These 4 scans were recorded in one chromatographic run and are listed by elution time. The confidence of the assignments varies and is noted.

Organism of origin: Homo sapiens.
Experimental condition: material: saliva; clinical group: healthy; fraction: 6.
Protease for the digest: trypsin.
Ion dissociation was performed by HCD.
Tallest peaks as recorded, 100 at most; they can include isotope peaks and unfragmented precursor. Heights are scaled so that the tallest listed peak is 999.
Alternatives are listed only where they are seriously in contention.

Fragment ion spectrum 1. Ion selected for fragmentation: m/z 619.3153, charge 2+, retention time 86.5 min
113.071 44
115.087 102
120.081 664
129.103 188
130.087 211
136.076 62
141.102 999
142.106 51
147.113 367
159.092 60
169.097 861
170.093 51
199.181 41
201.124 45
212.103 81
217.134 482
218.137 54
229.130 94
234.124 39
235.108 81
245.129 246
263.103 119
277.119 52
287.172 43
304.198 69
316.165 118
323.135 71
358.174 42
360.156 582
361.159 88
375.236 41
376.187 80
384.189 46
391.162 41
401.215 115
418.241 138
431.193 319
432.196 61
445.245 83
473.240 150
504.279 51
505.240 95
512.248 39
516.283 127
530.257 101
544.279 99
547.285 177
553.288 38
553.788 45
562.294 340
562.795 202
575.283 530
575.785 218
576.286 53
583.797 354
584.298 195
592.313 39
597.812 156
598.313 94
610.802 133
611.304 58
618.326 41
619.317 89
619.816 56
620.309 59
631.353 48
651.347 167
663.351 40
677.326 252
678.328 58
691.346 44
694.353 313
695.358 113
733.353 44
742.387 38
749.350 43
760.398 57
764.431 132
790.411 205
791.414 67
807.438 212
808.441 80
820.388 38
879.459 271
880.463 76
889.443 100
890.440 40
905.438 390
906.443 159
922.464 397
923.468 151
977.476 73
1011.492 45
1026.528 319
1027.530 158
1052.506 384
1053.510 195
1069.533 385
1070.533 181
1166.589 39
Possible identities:
1. APFDLFENR[+0.9840]K	55%
2. APFDLFEN[+0.9840]RK	40%
The doubt is over which residue is modified.
Peaks accounted for for the first candidate: 147.113 y1; 304.198 y2; 418.241 y3; 547.285 y4; 694.353 y5; 807.438 y6; 922.464 y7; 1069.533 y8; 1166.589 y9; 583.797 y9++; 169.097 b2; 316.165 b3; 431.193 b4; 544.279 b5; 691.346 b6; 820.388 b7; 129.103 y1-H2O; 130.087 y1-NH3; 287.172 y2-NH3; 401.215 y3-NH3; 530.257 y4-NH3; 677.326 y5-NH3; 790.411 y6-NH3; 905.438 y7-NH3; 1052.506 y8-NH3; 575.283 y9-NH3++; 141.102 a2; 516.283 a5; 663.351 a6; 610.802 prec-NH3++; 619.317 prec++; 217.134 internal PF-CO; 235.108 internal FD-CO; 245.129 internal PF; 263.103 internal FD; 277.119 internal FE; 360.156 internal PFD; 376.187 internal FDL; 391.162 internal FEN; 473.240 internal PFDL; 620.309 internal PFDLF; 749.350 internal PFDLFE; 120.081 Imm-F; 142.106 a2 isotope; 218.137 internal PF-CO isotope; 361.159 internal PFD isotope; 432.196 b4 isotope; 575.785 y9-NH3++ isotope; 576.286 y9-NH3++ 2nd isotope; 584.298 y9++ isotope; 611.304 prec-NH3++ isotope; 619.816 prec++ isotope; 678.328 y5-NH3 isotope; 695.358 y5 isotope; 791.414 y6-NH3 isotope; 808.441 y6 isotope; 906.443 y7-NH3 isotope; 923.468 y7 isotope; 1053.510 y8-NH3 isotope; 1070.533 y8 isotope

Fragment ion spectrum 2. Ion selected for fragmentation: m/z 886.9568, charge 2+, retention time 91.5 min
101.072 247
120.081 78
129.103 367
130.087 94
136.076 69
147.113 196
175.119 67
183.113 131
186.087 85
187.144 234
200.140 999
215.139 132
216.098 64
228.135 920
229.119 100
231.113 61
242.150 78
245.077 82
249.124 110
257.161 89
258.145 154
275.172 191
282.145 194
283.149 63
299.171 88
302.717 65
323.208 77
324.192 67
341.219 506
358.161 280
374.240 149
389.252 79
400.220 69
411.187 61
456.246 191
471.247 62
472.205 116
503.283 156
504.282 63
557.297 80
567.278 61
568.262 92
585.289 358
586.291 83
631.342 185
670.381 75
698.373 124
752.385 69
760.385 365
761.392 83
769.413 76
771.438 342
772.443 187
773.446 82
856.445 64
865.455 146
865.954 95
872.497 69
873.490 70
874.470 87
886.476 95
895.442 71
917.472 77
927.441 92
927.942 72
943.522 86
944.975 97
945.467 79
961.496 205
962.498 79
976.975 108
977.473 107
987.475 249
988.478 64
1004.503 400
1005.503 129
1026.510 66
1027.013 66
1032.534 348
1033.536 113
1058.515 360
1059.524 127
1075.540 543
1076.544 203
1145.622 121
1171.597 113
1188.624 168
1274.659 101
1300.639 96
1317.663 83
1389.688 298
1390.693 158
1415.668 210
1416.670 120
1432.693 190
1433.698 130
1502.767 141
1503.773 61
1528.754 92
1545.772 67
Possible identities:
1. NLLDEIASR[+0.9840]EQEVQK	95%
Peaks accounted for: 147.113 y1; 275.172 y2; 374.240 y3; 503.283 y4; 631.342 y5; 760.385 y6; 917.472 y7; 1004.503 y8; 1075.540 y9; 1188.624 y10; 1317.663 y11; 1432.693 y12; 1545.772 y13; 228.135 b2; 341.219 b3; 456.246 b4; 585.289 b5; 698.373 b6; 769.413 b7; 856.445 b8; 129.103 y1-H2O; 130.087 y1-NH3; 257.161 y2-H2O; 258.145 y2-NH3; 987.475 y8-NH3; 1058.515 y9-NH3; 1171.597 y10-NH3; 1300.639 y11-NH3; 1415.668 y12-NH3; 1528.754 y13-NH3; 323.208 b3-H2O; 324.192 b3-NH3; 567.278 b5-H2O; 568.262 b5-NH3; 752.385 b7-NH3; 200.140 a2; 557.297 a5; 670.381 a6; 229.119 internal LD; 245.077 internal DE; 358.161 internal LDE; 471.247 internal LLDE; 101.072 Imm-Q; 504.282 y4 isotope; 586.291 b5 isotope; 761.392 y6 isotope; 988.478 y8-NH3 isotope; 1005.503 y8 isotope; 1059.524 y9-NH3 isotope; 1076.544 y9 isotope; 1416.670 y12-NH3 isotope; 1433.698 y12 isotope

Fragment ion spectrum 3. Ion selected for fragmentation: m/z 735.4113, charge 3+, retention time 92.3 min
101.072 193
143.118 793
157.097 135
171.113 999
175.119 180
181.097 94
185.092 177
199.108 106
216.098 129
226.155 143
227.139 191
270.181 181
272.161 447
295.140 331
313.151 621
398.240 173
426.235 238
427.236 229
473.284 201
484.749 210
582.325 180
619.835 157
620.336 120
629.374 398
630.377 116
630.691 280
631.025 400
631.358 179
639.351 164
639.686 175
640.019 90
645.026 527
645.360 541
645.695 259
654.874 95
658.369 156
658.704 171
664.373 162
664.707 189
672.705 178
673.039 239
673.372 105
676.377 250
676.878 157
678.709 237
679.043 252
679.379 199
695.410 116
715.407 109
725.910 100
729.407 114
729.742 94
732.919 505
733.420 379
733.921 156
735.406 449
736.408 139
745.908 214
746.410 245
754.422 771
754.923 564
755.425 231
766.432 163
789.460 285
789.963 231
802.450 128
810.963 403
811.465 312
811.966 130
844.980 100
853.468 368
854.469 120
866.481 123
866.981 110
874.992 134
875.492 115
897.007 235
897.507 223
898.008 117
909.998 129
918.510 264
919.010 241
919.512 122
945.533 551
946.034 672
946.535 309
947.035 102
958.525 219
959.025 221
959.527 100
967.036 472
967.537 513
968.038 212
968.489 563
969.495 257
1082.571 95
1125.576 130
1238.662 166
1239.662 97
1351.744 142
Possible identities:
1. GLTPSQIGVILR[+0.9840]DSHGVAQVR	99%
Peaks accounted for: 175.119 y1; 473.284 y4; 629.374 y6; 766.432 y7; 968.489 y9; 484.749 y9++; 1125.576 y10; 1238.662 y11; 619.835 y11++; 725.910 y13++; 810.963 y15++; 874.992 y16++; 918.510 y17++; 967.036 y18++; 645.026 y18+++; 678.709 y19+++; 171.113 b2; 272.161 b3; 676.377 b13++; 866.481 b17++; 745.908 y14-NH3++; 802.450 y15-NH3++; 909.998 y17-NH3++; 958.525 y18-NH3++; 143.118 a2; 729.407 prec-H2O+++; 735.406 prec+++; 157.097 internal GV; 181.097 internal TP-H2O; 185.092 internal PS; 199.108 internal TP; 216.098 internal SQ; 270.181 internal IGV; 295.140 internal PSQ-H2O; 313.151 internal PSQ; 398.240 internal QIGV; 426.235 internal PSQI; 582.325 internal PSQIGV; 101.072 Imm-Q; 620.336 y11++ isotope; 630.377 y6 isotope; 645.360 y18+++ isotope; 645.695 y18+++ 2nd isotope; 676.878 b13++ isotope; 679.043 y19+++ isotope; 679.379 y19+++ 2nd isotope; 729.742 prec-H2O+++ isotope; 746.410 y14-NH3++ isotope; 811.465 y15++ isotope; 811.966 y15++ 2nd isotope; 866.981 b17++ isotope; 875.492 y16++ isotope; 919.010 y17++ isotope; 919.512 y17++ 2nd isotope; 959.025 y18-NH3++ isotope; 959.527 y18-NH3++ 2nd isotope; 967.537 y18++ isotope; 968.038 y18++ 2nd isotope; 969.495 y9 isotope; 1239.662 y11 isotope

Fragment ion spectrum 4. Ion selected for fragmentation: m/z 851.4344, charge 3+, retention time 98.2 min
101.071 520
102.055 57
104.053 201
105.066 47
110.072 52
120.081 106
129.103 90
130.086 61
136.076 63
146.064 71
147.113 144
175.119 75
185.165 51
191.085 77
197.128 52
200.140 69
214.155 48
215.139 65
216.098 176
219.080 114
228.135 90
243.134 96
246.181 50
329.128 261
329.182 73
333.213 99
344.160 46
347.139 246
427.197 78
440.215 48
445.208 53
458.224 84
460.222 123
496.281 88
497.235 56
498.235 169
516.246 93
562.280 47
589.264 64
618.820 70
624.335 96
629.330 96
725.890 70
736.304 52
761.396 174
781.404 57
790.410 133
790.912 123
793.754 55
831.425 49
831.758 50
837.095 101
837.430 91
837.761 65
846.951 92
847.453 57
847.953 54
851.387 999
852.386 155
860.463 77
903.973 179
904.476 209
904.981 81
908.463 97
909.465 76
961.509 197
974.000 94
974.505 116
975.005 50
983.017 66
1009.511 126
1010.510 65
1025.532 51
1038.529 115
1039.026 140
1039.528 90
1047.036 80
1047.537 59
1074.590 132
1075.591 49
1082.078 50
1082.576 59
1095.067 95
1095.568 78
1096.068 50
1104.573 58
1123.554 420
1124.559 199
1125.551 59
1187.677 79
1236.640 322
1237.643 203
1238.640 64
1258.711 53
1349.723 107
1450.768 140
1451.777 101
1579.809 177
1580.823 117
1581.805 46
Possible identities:
1. MSQLER[+0.9840]NIETIINTFHQYSVK	99%
Peaks accounted for: 147.113 y1; 246.181 y2; 333.213 y3; 496.281 y4; 624.335 y5; 761.396 y6; 908.463 y7; 1009.511 y8; 1123.554 y9; 562.280 y9++; 1236.640 y10; 618.820 y10++; 1349.723 y11; 1450.768 y12; 725.890 y12++; 1579.809 y13; 790.410 y13++; 846.951 y14++; 903.973 y15++; 1047.036 y17++; 219.080 b2; 347.139 b3; 460.222 b4; 589.264 b5; 129.103 y1-H2O; 130.086 y1-NH3; 781.404 y13-H2O++; 974.000 y16-NH3++; 1038.529 y17-NH3++; 1095.067 y18-NH3++; 329.128 b3-H2O; 191.085 a2; 197.128 internal TI-H2O; 200.140 internal NI-CO; 215.139 internal TI; 216.098 internal SQ; 228.135 internal NI; 243.134 internal LE; 329.182 internal SQL; 458.224 internal SQLE; 101.071 Imm-Q; 102.055 Imm-E; 104.053 Imm-M; 110.072 Imm-H; 120.081 Imm-F; 136.076 Imm-Y; 790.912 y13++ isotope; 847.453 y14++ isotope; 847.953 y14++ 2nd isotope; 904.476 y15++ isotope; 904.981 y15++ 2nd isotope; 909.465 y7 isotope; 974.505 y16-NH3++ isotope; 975.005 y16-NH3++ 2nd isotope; 1010.510 y8 isotope; 1039.026 y17-NH3++ isotope; 1039.528 y17-NH3++ 2nd isotope; 1047.537 y17++ isotope; 1095.568 y18-NH3++ isotope; 1096.068 y18-NH3++ 2nd isotope; 1124.559 y9 isotope; 1237.643 y10 isotope; 1238.640 y10 2nd isotope; 1451.777 y12 isotope; 1580.823 y13 isotope